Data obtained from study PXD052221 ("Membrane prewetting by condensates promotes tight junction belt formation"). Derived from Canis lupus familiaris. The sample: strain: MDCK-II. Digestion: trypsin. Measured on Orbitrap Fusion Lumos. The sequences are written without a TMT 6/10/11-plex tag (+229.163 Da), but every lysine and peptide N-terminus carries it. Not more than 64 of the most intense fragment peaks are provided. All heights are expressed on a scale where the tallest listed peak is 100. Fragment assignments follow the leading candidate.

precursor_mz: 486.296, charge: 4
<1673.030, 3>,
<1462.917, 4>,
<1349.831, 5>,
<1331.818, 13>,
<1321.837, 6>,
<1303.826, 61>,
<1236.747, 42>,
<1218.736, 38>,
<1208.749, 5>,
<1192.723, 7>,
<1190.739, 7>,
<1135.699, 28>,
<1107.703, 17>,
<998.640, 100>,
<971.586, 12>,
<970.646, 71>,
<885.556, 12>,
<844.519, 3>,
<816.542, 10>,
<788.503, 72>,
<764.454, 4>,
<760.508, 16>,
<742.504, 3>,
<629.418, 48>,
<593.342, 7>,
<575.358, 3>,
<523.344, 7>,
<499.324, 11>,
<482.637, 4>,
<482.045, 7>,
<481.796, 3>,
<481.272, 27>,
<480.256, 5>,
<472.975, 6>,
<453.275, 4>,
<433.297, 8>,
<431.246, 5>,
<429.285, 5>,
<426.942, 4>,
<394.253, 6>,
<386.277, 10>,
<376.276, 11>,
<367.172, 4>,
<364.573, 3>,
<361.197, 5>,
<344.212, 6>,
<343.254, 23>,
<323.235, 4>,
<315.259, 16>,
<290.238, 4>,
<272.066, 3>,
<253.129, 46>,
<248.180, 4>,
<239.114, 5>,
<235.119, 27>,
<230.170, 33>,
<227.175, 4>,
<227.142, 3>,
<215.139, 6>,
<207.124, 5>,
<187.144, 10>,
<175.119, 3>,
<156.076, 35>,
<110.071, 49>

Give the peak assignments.
156.076 is y1+, 253.129 is y2+, 367.172 is y3+, 480.256 is y4+, 593.342 is y5+, 431.246 is b2+, 788.503 is b3+, 885.556 is b4+, 998.640 is b5+, 1135.699 is b6+, 1236.747 is b7+, 1349.831 is b8+, 1462.917 is b9+, 235.119 is y2-H2O+, 1218.736 is b7-H2O+, 1331.818 is b8-H2O+, 1673.030 is b11-NH3+, 760.508 is a3+, 970.646 is a5+, 1107.703 is a6+, 1208.749 is a7+, 1321.837 is a8+, 481.796 is prec-H2O++++, 482.045 is prec-NH3++++, 971.586 is prec++, 187.144 is internal TI-CO, 215.139 is internal TI, 227.175 is internal II, 239.114 is internal HT, 110.071 is immonium H, 230.170 is intact tag

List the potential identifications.
SNKPIHTIILNPH (prob. 0.99)

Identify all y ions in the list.
y1, y2, y3, y4 and y5.

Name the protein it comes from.
calcium/calmodulin-dependent protein kinase (CAMK2D, A0A8C0TSI6), residues 562 to 574.

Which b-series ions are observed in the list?
b2, b3, b4, b5, b6, b7, b8 and b9.